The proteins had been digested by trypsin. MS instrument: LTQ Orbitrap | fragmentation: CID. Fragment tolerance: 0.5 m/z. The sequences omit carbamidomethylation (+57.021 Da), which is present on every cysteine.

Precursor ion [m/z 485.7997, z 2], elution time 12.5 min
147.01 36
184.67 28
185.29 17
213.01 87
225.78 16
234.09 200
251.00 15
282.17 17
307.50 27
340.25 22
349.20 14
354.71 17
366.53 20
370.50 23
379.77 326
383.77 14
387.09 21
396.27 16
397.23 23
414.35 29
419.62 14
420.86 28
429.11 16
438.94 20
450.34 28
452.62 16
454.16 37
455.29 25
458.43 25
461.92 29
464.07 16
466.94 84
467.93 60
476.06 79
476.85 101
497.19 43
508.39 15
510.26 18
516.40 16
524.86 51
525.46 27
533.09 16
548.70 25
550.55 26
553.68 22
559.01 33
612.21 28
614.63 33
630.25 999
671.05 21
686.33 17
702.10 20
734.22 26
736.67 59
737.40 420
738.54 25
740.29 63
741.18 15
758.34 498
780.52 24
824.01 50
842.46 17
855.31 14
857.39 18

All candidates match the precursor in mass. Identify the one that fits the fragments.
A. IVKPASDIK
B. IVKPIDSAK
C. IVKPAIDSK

IVKPAIDSK (C). In terms of matched b and y ions, the counts are 10 for A, 9 for B and 13 for C.

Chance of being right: 99%
What each peak is: y6 (630.25) | y7 (758.34) | b7 (737.40) | y7^2+ (379.77) | y2 (234.09) | prec-18^2+ (476.85) | b2 (213.01) | y7-18 (740.29) | y1 (147.01) | y6-18 (612.21) | b7 isotope (738.54) | y7-18 isotope (741.18)